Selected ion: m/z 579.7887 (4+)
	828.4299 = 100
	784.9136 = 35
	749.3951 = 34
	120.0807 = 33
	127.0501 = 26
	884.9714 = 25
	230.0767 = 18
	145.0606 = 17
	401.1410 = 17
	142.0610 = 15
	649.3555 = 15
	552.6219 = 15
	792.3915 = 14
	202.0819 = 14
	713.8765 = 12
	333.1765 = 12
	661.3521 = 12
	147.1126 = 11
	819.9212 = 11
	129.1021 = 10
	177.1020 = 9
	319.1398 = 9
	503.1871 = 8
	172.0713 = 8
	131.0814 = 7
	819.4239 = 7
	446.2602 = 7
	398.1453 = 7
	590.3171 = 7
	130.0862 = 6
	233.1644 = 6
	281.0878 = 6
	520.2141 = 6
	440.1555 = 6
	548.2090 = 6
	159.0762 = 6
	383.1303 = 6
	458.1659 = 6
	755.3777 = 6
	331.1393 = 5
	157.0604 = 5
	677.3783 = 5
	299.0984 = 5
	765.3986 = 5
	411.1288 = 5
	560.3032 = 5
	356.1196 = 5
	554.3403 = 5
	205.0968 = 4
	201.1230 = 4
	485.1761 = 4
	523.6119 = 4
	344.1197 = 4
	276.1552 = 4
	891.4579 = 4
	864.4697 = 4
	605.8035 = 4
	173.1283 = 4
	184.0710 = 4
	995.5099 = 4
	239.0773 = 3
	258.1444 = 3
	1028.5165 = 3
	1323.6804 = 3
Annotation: 828.4299 is y15++, 784.9136 is y14++, 749.3951 is y13++, 120.0807 is F immonium, 884.9714 is y16++, 230.0767 is b2+, 145.0606 is a1+, 401.1410 is b4+, 649.3555 is y11++, 552.6219 is y15+++, 792.3915 is y7+, 202.0819 is a2+, 713.8765 is y12++, 333.1765 is y3+, 661.3521 is y6+, 147.1126 is y1+, 819.9212 is y15-NH3++, 129.1021 is y1-H2O+, 177.1020 is int. GF-CO, 319.1398 is int. NGF, 172.0713 is int. GN, 131.0814 is int. SA-CO, 819.4239 is y15-H2O++, 446.2602 is y4+, 590.3171 is y16+++, 130.0862 is y1-NH3+, 520.2141 is a5+, 548.2090 is b5+, 159.0762 is int. SA, 383.1303 is b4-H2O+, 560.3032 is y5+, 205.0968 is int. GF, 201.1230 is int. IS, 523.6119 is y14+++, 344.1197 is b3+, 276.1552 is y2+, 891.4579 is y8+, 173.1283 is int. IS-CO, 258.1444 is y2-H2O+, 1028.5165 is y9+
Top hit: (cam)-DGNGFISAAELRHVMTNLGEK
Est. probability: 70%
Next best: none

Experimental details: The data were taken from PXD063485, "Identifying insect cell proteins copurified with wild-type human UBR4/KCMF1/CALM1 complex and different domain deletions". Sampled organism(s): Trichoplusia ni. Protease for the digest: trypsin. Instrument: Orbitrap Exploris 480; fragmentation: HCD.